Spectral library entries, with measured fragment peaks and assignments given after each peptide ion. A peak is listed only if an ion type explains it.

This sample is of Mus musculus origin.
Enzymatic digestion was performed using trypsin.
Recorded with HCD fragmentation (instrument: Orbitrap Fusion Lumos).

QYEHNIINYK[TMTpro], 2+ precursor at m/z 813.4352
102.05	5	Imm-E
110.07	54	Imm-H
228.13	8	internal-NI
249.10	13	internal-EH-H2O
252.11	34	internal-HN
264.13	7	a_2+
267.11	13	internal-EH
274.12	24	b_2-H2O+
305.22	11	intact tag
363.14	12	internal-EHN-H2O
381.15	17	internal-EHN
403.16	21	b_3-H2O+
421.17	15	b_3+
451.32	62	y_1+
455.26	8	internal-NIIN
478.28	10	internal-HNII
540.22	8	b_4-H2O+
541.21	39	b_4-NH3+
558.23	15	b_4+
603.35	15	y_7++
614.38	58	y_2+
654.26	29	b_5-H2O+
655.25	100	b_5-NH3+
672.27	20	b_5+
711.40	13	y_3-NH3+
728.43	81	y_3+
757.37	9	a_6+
767.35	18	b_6-H2O+
768.33	30	b_6-NH3+
785.36	12	b_6+
804.43	14	prec-H2O++
824.48	9	y_4-NH3+
841.51	53	y_4+
881.42	8	b_7-NH3+
954.59	18	y_5+
1068.65	29	y_6+
Certainty: 99%

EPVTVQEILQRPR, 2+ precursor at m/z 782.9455
169.13	5	internal-PV-CO
173.13	8	internal-VT-CO
175.12	8	y_1+
183.11	7	internal-VT-H2O
197.13	4	internal-PV
199.11	9	a_2+
201.12	7	internal-VT
209.09	9	b_2-H2O+
227.10	8	b_2+
255.15	4	y_2-NH3+
258.11	4	internal-QE
272.17	19	y_2+
298.18	4	a_3+
308.16	6	b_3-H2O+
326.17	3	b_3+
409.21	18	b_4-H2O+
411.25	5	y_3-NH3+
427.22	4	b_4+
428.27	3	y_3+
508.28	8	b_5-H2O+
520.30	4	y_8++
539.31	7	y_4-NH3+
556.33	4	y_4+
569.84	6	y_9++
620.36	13	y_10++
652.39	13	y_5-NH3+
669.41	6	y_5+
669.90	6	y_11++
709.91	7	y_12-NH3++
718.42	84	y_12++
773.94	100	prec-H2O++
774.43	7	prec-NH3++
894.52	15	y_7-NH3+
911.54	9	y_7+
1022.58	35	y_8-NH3+
1039.60	18	y_8+
1121.64	14	y_9-NH3+
1138.67	11	y_9+
1222.69	20	y_10-NH3+
1239.72	15	y_10+
1293.71	5	b_11+
1321.76	4	y_11-NH3+
Certainty: 99%